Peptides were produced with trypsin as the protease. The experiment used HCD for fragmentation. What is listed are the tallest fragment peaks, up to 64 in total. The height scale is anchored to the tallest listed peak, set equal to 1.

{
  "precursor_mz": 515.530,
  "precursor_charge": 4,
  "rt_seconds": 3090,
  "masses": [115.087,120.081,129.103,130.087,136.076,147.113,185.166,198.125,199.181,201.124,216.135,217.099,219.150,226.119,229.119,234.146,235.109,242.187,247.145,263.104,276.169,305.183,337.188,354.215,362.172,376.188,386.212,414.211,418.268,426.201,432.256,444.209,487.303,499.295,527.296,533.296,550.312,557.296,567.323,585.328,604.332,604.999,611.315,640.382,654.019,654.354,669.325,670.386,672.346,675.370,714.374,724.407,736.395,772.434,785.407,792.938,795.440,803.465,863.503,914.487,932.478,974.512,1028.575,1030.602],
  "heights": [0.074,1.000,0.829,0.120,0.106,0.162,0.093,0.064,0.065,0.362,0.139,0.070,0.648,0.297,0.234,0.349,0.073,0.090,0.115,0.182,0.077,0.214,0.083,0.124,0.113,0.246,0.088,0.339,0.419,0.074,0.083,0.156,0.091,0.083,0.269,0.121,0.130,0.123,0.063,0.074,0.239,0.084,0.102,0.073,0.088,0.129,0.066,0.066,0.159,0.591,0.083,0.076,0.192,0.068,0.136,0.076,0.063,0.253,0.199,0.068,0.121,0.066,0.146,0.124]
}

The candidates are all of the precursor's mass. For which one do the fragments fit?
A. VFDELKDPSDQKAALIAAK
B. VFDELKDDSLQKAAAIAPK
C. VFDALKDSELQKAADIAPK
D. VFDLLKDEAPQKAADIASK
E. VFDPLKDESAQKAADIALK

Chosen: D (VFDLLKDEAPQKAADIASK). How many b and y ions does each candidate match? 5 for A, 5 for B, 5 for C, 17 for D and 5 for E.

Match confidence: fairly confident, 90%
Identified fragments: 147.113 [y1], 234.146 [y2], 305.183 [y3], 418.268 [y4], 533.296 [y5], 604.332 [y6], 675.370 [y7], 803.465 [y8], 1028.575 [y10], 550.312 [y11++], 672.346 [y13++], 736.395 [y14++], 792.938 [y15++], 604.999 [y17+++], 654.019 [y18+++], 247.145 [b2], 362.172 [b3], 129.103 [y1-H2O], 130.087 [y1-NH3], 216.135 [y2-H2O], 201.124 [y4-NH3++], 219.150 [a2], 198.125 [internal-PQ-CO], 226.119 [internal-PQ], 229.119 [internal-DL], 235.109 [internal-FD-CO], 242.187 [internal-LK], 263.104 [internal-FD], 354.215 [internal-PQK], 376.188 [internal-FDL], 426.201 [internal-EAPQ], 444.209 [internal-KDEA], 611.315 [internal-PQKAAD], 120.081 [immonium F], 654.354 [y18+++ 13C]
Likely also present: RQEILSNAGLRFEVVPSKFKEK (5+, m/z 515.90): 414.211 [b3], 527.296 [b4], 640.382 [b5], 863.503 [y7]